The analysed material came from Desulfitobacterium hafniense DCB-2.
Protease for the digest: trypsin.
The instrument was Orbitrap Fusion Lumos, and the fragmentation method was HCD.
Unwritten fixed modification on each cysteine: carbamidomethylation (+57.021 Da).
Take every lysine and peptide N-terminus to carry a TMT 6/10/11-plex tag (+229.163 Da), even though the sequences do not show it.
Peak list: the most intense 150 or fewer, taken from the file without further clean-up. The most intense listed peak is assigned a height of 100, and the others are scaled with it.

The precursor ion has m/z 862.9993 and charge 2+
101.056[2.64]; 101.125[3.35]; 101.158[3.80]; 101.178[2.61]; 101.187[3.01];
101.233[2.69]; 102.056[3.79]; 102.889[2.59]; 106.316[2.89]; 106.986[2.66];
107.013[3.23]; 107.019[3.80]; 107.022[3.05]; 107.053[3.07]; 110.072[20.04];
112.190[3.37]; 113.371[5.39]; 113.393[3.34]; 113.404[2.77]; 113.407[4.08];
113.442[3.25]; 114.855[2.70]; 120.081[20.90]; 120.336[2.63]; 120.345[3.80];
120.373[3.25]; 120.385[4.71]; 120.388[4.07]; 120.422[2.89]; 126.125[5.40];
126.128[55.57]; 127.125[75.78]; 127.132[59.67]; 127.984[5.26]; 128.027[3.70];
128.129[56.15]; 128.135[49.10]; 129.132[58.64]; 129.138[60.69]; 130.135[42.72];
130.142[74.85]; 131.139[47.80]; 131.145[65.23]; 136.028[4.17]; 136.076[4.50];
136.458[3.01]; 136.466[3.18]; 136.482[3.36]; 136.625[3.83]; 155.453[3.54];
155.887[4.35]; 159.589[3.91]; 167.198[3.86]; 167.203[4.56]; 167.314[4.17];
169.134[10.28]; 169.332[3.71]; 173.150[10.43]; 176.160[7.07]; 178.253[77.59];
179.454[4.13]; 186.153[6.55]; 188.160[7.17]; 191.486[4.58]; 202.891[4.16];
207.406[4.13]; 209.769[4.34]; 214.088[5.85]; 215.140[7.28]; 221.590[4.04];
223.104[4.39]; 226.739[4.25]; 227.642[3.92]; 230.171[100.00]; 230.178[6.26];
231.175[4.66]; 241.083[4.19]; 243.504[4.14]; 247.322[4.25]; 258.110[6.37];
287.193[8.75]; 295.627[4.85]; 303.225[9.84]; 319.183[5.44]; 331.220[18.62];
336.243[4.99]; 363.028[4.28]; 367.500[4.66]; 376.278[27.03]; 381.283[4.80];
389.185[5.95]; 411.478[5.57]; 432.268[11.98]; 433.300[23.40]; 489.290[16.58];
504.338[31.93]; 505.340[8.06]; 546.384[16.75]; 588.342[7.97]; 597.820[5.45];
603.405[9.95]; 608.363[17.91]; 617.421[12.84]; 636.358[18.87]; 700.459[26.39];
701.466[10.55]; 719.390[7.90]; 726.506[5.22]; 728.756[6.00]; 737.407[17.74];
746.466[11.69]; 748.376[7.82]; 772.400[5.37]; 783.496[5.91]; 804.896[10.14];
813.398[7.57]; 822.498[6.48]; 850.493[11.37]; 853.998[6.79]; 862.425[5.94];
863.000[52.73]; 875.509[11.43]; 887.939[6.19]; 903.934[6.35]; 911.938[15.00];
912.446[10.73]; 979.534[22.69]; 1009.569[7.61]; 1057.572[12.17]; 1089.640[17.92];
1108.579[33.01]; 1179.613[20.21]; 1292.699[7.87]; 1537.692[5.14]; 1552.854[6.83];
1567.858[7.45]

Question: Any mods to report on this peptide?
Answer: None to report.

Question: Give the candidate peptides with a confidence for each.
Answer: TTGFTLEEALGK
Estimated confidence: very high, 99%
Close rivals: nothing close

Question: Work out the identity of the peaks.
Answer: 102.056 (Imm-E) | 120.081 (Imm-F) | 126.125 (reporter ion) | 126.128 (reporter ion) | 127.125 (reporter ion) | 127.132 (reporter ion) | 128.129 (reporter ion) | 128.135 (reporter ion) | 129.132 (reporter ion) | 129.138 (reporter ion) | 130.135 (reporter ion) | 130.142 (reporter ion) | 131.139 (reporter ion) | 131.145 (reporter ion) | 230.171 (tag ion) | 231.175 (tag ion isotope) | 303.225 (a1) | 331.220 (b1) | 376.278 (y1) | 432.268 (b2) | 433.300 (y2) | 489.290 (b3) | 546.384 (y3) | 608.363 (a4) | 617.421 (y4) | 636.358 (b4) | 719.390 (b5-H2O) | 737.407 (b5) | 746.466 (y5) | 822.498 (a6) | 850.493 (b6) | 853.998 (precursor-H2O++) | 863.000 (precursor++) | 875.509 (y6) | 979.534 (b7) | 1089.640 (y8) | 1108.579 (b8) | 1179.613 (b9) | 1292.699 (b10)

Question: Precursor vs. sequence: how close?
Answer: The calculated m/z equals 862.9954; accordingly, the error equals +4.5 ppm.